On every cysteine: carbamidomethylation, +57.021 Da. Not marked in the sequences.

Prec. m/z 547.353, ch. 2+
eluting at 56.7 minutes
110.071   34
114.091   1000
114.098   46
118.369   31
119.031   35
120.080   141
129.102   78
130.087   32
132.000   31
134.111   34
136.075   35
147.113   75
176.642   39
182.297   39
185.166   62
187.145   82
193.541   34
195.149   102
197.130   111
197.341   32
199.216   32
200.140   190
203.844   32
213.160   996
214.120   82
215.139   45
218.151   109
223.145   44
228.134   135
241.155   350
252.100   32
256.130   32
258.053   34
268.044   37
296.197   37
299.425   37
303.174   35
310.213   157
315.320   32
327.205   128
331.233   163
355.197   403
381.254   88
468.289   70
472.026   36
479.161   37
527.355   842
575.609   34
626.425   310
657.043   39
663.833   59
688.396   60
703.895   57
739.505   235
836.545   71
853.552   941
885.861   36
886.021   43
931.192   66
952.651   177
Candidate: (ac)-VVNIVPVIAK - 99%
Modifications: acetylation on the N-terminus
Molecular formula: C52H92N12O13
Monoisotopic mass: 1092.6907 Da
Bond coverage: 7 of 9
Protein: Septin-9 (SEPTIN9, Q9UHD8)
Protein positions: 436-445
Taxon: Homo sapiens
Fragment matches: {"a1": 114.091, "y1-H2O": 129.102, "y1-NH3": 130.087, "y1": 147.113, "int(VP)": 197.130, "y2-H2O": 200.140, "a2": 213.160, "int(VN)": 214.120, "y2": 218.151, "b2-H2O": 223.145, "int(NI)": 228.134, "b2": 241.155, "int(VPV)": 296.197, "int(IVP)": 310.213, "a3": 327.205, "y3": 331.233, "b3": 355.197, "b4": 468.289, "y5": 527.355, "y6": 626.425, "y7": 739.505, "y8": 853.552}

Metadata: Material from Homo sapiens was analysed. Proteolysis: trypsin. Precursors were fragmented using HCD.